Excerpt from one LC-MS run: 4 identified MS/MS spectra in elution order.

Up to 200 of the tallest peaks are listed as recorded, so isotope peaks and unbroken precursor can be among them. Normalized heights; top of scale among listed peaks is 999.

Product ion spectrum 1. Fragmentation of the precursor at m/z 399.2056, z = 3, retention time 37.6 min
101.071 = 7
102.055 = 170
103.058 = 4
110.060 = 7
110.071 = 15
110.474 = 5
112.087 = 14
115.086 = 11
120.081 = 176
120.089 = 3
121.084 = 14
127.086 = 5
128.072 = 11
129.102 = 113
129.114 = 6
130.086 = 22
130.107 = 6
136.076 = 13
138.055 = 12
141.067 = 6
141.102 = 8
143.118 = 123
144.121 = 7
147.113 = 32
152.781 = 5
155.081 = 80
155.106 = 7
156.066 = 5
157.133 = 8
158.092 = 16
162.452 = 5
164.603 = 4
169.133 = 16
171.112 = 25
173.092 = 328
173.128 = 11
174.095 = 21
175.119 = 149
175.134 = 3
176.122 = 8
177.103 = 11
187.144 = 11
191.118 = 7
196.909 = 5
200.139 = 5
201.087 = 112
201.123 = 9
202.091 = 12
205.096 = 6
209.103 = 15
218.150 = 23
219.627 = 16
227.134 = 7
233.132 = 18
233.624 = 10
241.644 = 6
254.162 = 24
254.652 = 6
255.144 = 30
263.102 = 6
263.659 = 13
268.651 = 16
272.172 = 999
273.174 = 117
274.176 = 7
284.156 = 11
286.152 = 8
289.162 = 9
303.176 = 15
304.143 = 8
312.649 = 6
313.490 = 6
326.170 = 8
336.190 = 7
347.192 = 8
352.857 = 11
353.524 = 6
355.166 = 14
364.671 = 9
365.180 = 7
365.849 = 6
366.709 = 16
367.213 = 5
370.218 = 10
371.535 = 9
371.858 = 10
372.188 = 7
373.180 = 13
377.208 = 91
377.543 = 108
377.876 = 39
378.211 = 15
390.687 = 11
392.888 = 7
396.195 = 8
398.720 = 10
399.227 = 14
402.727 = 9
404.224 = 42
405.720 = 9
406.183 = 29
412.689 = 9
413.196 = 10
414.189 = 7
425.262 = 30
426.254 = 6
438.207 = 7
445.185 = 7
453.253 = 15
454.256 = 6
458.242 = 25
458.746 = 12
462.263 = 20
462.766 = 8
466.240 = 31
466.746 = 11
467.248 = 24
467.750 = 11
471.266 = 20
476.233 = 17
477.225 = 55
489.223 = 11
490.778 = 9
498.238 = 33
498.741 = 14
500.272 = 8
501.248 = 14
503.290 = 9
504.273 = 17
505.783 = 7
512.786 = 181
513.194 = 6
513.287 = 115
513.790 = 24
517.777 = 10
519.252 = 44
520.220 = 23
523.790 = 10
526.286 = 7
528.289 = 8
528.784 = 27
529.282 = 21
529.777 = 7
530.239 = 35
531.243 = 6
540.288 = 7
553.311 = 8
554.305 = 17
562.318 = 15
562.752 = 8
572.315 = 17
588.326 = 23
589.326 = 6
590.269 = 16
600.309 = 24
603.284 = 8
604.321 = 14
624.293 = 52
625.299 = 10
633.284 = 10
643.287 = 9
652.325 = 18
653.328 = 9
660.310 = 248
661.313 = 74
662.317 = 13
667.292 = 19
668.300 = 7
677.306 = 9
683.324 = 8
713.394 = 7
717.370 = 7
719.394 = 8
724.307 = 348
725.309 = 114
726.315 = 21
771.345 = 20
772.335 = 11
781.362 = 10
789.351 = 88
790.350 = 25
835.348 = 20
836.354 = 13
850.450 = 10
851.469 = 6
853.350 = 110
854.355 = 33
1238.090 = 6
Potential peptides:
* RVNTTFAAC[Carbamidomethyl]R - good
Marked peaks: 112.09 = R-NH3 immonium | 120.08 = b2-NH3++ | 129.11 = a1 | 158.09 = y1-NH3 | 175.12 = y1 | 176.12 = y1 isotope | 177.10 = b3-NH3++ | 227.13 = b4-H2O++ | 312.65 = y5++ | 370.22 = b3 | 406.18 = y3 | 453.25 = b4-H2O | 454.26 = b4-H2O isotope | 471.27 = b4 | 477.23 = y4 | 554.31 = b5-H2O | 572.32 = b5 | 624.29 = y5 | 625.30 = y5 isotope

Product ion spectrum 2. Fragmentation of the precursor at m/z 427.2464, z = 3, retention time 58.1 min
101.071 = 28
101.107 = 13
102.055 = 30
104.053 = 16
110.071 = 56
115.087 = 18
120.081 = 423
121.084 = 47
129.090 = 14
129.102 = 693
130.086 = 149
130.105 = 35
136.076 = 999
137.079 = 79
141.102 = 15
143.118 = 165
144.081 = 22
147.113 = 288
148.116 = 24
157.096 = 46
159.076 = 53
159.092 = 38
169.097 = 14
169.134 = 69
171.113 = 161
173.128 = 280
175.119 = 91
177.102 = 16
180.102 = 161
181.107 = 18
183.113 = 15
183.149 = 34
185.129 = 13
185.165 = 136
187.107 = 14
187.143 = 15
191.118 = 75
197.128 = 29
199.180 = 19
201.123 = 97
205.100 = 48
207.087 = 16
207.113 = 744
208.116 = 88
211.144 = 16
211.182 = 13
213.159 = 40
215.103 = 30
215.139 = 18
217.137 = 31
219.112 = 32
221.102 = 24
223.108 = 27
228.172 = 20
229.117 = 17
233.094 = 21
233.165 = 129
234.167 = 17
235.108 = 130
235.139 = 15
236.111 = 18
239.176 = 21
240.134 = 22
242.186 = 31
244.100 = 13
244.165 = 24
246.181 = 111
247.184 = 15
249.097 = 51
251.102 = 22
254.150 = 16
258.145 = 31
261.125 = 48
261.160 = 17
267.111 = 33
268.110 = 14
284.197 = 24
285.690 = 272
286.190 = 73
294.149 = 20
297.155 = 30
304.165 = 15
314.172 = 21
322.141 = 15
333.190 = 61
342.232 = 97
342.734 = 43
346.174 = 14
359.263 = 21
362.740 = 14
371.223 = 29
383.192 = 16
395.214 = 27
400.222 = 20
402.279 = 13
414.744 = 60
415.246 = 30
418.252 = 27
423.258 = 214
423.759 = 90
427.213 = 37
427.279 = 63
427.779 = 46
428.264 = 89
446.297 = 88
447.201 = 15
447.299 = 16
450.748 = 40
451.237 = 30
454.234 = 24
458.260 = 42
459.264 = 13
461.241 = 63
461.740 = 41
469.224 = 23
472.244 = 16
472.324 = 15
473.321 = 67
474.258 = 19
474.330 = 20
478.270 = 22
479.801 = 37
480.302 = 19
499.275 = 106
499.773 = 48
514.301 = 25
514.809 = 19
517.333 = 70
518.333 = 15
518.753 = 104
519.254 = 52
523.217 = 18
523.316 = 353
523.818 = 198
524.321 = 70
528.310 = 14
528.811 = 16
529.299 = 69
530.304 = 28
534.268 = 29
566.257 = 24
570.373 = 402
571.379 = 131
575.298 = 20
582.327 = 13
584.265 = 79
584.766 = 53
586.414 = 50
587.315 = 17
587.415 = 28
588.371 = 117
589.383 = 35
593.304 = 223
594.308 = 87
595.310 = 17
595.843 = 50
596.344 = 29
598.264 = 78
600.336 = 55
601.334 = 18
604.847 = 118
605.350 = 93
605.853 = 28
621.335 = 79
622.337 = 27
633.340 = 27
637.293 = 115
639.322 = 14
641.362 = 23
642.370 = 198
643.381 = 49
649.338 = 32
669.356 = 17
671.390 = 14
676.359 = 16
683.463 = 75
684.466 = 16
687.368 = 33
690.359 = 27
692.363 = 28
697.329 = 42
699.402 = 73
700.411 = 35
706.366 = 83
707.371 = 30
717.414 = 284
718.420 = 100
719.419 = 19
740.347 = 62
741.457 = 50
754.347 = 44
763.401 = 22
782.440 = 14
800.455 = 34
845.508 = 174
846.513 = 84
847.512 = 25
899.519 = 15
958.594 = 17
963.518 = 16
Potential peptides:
* AYSLKEAASLVK - firm
Marked peaks: 101.11 = K immonium | 102.06 = E immonium | 129.10 = y1-H2O | 130.09 = y1-NH3 | 130.11 = y1-H2O isotope | 136.08 = Y immonium | 137.08 = Y immonium isotope | 147.11 = y1 | 148.12 = y1 isotope | 159.08 = internal-AS | 173.13 = internal-SL-CO | 183.11 = internal-SL-H2O | 185.17 = internal-LV-CO | 201.12 = internal-SL | 207.11 = a2 | 208.12 = a2 isotope | 213.16 = internal-LV | 215.14 = y4-NH3++ | 223.11 = internal-YS-CO | 228.17 = y2-H2O | 233.09 = internal-YS-H2O | 235.11 = b2 | 236.11 = b2 isotope | 240.13 = internal-KE-H2O | 242.19 = internal-LK | 246.18 = y2 | 247.18 = y2 isotope | 251.10 = internal-YS | 258.15 = internal-KE | 294.15 = a3 | 322.14 = b3 | 359.26 = y3 | 400.22 = internal-KEAA | 414.74 = y8-NH3++ | 415.25 = y8-NH3++ isotope | 423.26 = y8++ | 423.76 = y8++ isotope | 446.30 = y4 | 447.30 = y4 isotope | 458.26 = internal-SLKE | 459.26 = internal-SLKE isotope | 461.24 = b9++ | 461.74 = b9++ isotope | 479.80 = y9++ | 480.30 = y9++ isotope | 517.33 = y5 | 518.33 = y5 isotope | 523.32 = y10++ | 523.82 = y10++ isotope | 524.32 = y10++ 2nd isotope | 588.37 = y6 | 595.84 = y11-H2O++ | 596.34 = y11-H2O++ isotope | 604.85 = y11++ | 605.35 = y11++ isotope | 605.85 = y11++ 2nd isotope | 692.36 = b6 | 699.40 = y7-H2O | 700.41 = y7-H2O isotope | 717.41 = y7 | 718.42 = y7 isotope | 719.42 = y7 2nd isotope | 763.40 = b7 | 845.51 = y8 | 846.51 = y8 isotope | 847.51 = y8 2nd isotope | 958.59 = y9

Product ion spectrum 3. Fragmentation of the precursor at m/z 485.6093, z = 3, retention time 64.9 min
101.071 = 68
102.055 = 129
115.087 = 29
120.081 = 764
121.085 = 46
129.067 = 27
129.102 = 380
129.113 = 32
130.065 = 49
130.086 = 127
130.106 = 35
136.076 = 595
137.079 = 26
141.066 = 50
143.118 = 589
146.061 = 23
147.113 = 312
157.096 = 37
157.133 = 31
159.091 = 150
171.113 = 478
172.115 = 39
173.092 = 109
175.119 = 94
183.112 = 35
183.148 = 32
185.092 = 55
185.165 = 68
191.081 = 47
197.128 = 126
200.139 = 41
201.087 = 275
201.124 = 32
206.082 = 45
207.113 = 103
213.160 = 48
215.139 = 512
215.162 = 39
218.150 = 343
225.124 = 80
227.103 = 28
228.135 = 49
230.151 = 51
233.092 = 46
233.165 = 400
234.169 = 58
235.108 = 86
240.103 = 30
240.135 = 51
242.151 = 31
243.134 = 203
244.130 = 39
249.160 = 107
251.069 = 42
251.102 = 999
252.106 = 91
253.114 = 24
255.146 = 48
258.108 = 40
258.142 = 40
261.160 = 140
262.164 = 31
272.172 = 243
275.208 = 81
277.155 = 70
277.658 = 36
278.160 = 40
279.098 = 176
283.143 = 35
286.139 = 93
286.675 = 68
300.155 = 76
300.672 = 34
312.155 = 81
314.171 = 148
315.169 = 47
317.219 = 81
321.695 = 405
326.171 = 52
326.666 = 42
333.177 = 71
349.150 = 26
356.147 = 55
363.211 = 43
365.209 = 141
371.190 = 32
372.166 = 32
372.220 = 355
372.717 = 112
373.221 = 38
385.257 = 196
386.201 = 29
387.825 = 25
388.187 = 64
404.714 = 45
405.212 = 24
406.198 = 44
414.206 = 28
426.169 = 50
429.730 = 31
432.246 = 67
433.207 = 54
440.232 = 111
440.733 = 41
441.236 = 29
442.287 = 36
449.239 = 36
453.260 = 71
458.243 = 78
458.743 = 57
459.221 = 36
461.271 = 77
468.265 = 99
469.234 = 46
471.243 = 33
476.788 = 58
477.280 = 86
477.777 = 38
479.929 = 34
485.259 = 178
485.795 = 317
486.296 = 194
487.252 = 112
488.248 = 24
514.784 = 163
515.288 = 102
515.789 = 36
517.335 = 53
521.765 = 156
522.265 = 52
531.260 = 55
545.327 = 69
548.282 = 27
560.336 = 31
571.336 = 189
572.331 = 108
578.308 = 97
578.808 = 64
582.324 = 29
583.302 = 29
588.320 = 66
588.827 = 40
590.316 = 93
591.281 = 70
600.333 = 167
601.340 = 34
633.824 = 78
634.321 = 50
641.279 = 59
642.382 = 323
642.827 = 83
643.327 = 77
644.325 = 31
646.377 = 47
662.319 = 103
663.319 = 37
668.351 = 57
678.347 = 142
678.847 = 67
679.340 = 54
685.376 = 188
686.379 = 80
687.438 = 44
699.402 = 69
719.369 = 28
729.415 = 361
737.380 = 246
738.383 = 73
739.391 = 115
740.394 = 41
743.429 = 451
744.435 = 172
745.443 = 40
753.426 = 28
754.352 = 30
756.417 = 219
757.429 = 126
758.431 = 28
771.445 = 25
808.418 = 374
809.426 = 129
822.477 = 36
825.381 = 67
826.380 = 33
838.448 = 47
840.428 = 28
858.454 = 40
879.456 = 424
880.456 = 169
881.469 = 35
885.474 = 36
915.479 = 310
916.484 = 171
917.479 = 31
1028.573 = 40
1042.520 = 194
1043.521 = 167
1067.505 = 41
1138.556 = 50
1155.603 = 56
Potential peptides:
* TKQEIVANWLPR - good
Marked peaks: 101.07 = Q immonium | 102.06 = E immonium | 129.11 = R immonium | 159.09 = W immonium | 175.12 = y1 | 230.15 = b2 | 244.13 = b4++ | 255.15 = y2-NH3 | 272.17 = y2 | 300.67 = b5++ | 385.26 = y3 | 479.93 = precursor-NH3+++ | 487.25 = b4 | 571.34 = y4 | 582.32 = b5-H2O | 600.33 = b5 | 601.34 = b5 isotope | 668.35 = y5-NH3 | 685.38 = y5 | 686.38 = y5 isotope | 699.40 = b6 | 739.39 = y6-NH3 | 740.39 = y6-NH3 isotope | 756.42 = y6
Likely co-fragmented peptide: VAELYAAFEKDAK/3 at m/z 485.59, with 147.11 = y1 | 171.11 = b2 | 218.15 = y2 | 300.16 = b3 | 333.18 = y3 | 461.27 = y4 | 590.32 = y5 | 737.38 = y6 | 808.42 = y7 | 879.46 = y8 | 1042.52 = y9 | 1155.60 = y10

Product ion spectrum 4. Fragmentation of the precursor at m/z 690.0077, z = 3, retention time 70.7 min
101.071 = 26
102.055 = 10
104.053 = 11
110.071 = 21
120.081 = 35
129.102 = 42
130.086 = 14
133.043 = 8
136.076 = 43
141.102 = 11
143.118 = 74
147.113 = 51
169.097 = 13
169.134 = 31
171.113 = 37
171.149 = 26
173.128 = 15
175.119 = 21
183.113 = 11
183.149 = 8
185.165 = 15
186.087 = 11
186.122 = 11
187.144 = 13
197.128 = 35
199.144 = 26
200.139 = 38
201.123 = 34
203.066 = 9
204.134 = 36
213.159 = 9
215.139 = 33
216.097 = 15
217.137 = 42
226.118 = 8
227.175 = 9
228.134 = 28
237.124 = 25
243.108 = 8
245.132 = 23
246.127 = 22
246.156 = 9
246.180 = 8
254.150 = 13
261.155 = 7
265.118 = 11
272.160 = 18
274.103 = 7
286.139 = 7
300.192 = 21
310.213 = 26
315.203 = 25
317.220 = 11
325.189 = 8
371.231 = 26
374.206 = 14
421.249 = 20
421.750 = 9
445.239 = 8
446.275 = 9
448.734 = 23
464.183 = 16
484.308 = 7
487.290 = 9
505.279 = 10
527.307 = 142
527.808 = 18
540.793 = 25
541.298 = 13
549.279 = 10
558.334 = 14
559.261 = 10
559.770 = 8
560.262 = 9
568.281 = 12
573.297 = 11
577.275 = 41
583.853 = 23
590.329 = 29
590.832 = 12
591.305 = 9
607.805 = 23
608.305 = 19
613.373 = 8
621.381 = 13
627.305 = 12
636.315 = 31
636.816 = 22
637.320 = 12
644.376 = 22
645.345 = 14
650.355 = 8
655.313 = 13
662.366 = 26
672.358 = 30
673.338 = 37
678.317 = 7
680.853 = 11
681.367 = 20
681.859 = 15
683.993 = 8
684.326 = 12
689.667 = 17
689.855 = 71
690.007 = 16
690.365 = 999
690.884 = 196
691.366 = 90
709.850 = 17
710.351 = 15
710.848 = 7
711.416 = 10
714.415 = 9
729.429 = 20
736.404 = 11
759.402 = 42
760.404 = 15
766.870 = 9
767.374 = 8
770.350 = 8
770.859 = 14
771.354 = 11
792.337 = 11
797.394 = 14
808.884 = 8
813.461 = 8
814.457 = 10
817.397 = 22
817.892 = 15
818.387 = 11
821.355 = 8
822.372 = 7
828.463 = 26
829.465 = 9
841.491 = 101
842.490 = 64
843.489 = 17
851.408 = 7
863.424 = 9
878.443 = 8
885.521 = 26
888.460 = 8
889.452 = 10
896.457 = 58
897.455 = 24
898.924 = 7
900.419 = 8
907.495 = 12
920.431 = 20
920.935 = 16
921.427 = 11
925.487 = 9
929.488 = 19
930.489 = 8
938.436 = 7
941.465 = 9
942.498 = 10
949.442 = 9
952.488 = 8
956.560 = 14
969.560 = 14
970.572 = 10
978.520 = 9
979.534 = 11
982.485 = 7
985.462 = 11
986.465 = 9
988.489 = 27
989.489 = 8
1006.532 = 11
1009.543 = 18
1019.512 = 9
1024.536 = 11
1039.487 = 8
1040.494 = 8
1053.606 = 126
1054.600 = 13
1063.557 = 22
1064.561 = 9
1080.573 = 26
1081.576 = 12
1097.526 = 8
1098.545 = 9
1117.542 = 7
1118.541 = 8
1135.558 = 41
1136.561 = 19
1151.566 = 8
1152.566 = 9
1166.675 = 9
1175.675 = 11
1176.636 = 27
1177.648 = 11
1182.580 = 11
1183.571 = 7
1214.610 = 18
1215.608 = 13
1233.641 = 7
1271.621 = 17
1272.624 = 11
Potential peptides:
* GITYTNFGPGMSMGHTVAVK - good
Marked peaks: 104.05 = M immonium | 110.07 = H immonium | 120.08 = F immonium | 129.10 = y1-H2O | 130.09 = y1-NH3 | 136.08 = Y immonium | 143.12 = a2 | 147.11 = y1 | 171.11 = b2 | 246.18 = y2 | 254.15 = b3-H2O | 272.16 = b3 | 300.19 = y3-NH3 | 317.22 = y3 | 371.23 = internal-TVAV | 607.81 = y12++ | 608.31 = y12++ isotope | 627.31 = y13-H2O++ | 636.32 = y13++ | 636.82 = y13++ isotope | 637.32 = y13++ 2nd isotope | 684.33 = precursor-NH3+++ | 690.01 = precursor+++ | 709.85 = y14++ | 710.35 = y14++ isotope | 710.85 = y14++ 2nd isotope | 711.42 = y7 | 766.87 = y15++ | 767.37 = y15++ isotope | 808.88 = y16-NH3++ | 817.40 = y16++ | 817.89 = y16++ isotope | 818.39 = y16++ 2nd isotope | 898.92 = y17++ | 929.49 = y9 | 930.49 = y9 isotope | 949.44 = y18++ | 1117.54 = y11 | 1118.54 = y11 isotope | 1214.61 = y12 | 1215.61 = y12 isotope | 1271.62 = y13 | 1272.62 = y13 isotope
Likely co-fragmented peptide: VVVDAGDSQNLQPGQIVTAR/3 at m/z 689.70, with 175.12 = y1 | 199.14 = b2 | 246.16 = y2 | 446.28 = y4 | 541.30 = b6 | 841.49 = y8 | 985.46 = b10 | 1098.55 = b11

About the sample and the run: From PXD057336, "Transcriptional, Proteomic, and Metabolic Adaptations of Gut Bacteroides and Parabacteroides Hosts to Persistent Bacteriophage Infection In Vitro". Proteolysis was carried out with trypsin. Acquisition: HCD on Orbitrap Exploris 480.